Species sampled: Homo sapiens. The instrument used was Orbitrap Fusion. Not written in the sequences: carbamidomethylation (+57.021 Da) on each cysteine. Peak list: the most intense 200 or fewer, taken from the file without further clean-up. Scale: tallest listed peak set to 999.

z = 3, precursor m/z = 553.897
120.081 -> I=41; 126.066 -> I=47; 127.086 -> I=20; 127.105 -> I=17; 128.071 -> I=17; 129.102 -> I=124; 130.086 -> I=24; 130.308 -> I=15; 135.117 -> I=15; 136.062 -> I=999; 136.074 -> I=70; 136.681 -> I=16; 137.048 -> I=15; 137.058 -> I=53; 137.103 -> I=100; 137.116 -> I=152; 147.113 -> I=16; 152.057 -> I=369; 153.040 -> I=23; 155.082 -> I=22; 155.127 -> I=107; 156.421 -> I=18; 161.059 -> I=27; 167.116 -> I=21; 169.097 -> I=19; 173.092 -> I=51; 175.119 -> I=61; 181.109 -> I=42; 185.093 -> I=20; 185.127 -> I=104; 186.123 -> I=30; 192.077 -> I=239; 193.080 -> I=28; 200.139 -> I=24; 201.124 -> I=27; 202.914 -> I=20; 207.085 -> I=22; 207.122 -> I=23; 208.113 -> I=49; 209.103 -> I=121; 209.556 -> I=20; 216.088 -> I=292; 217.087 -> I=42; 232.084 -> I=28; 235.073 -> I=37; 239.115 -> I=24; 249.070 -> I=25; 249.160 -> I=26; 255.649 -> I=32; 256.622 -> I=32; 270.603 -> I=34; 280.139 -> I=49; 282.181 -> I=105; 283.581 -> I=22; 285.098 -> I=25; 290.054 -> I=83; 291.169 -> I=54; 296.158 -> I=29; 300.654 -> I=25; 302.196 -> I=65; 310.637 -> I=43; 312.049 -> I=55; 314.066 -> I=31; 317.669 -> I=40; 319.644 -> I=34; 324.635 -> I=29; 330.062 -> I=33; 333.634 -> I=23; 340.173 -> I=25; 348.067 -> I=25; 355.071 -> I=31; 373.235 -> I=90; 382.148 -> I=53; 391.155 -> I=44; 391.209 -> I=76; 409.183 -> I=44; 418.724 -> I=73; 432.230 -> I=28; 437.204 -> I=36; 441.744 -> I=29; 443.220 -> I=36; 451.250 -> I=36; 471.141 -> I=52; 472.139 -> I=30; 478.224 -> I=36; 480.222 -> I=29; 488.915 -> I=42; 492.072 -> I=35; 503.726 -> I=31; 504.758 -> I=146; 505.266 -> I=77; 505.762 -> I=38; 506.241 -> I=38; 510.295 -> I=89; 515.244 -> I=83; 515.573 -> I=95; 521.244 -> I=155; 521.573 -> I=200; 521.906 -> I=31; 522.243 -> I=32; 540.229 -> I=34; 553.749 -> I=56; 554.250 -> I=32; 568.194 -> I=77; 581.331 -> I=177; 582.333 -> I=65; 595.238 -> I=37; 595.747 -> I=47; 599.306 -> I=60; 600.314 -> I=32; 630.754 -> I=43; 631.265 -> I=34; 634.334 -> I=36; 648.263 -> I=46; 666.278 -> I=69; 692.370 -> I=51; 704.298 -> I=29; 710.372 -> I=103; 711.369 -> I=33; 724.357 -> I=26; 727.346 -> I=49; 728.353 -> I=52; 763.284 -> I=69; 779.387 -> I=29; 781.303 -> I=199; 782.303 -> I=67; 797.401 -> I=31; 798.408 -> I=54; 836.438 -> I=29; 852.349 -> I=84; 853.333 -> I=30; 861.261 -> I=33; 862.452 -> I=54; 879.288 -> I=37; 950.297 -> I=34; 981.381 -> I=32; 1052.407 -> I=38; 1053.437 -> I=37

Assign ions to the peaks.
155.127 y1, 302.196 y2, 373.235 y3, 510.295 y4, 255.649 y4^2, 581.331 y5, 291.169 y5^2, 710.372 y6, 391.209 y7^2, 296.158 b2, 540.229 b4, 879.288 b7, 950.297 b8, 137.116 y1-18, 692.370 y6-18, 666.278 b6-98, 333.634 b6-98^2, 781.303 b7-98, 861.261 b7-18, 391.155 b7-98^2, 852.349 b8-98, 981.381 b9-98, 1052.407 b10-98, 595.238 b11-98^2, 630.754 b12-98^2, 704.298 b13-98^2, 521.244 parent-98^3, 280.139 internal-AHA, 409.183 internal-AEAH, 120.081 imm F, 521.573 parent-98^3 isotope, 521.906 parent-98^3 2nd isotope, 522.243 parent-98^3 3rd isotope, 582.333 y5 isotope, 595.747 b11-98^2 isotope, 631.265 b12-98^2 isotope, 711.369 y6 isotope, 782.303 b7-98 isotope

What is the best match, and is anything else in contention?
ER[+10.0083]EDS[+79.9663]GDAEAHAFK[+8.0142], probability 0.99

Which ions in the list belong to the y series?
y1, y2, y3, y4, y5, y6 and y7.

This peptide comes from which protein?
Bromodomain-containing protein 7 (BRD7, Q9NPI1), residues 275 to 288.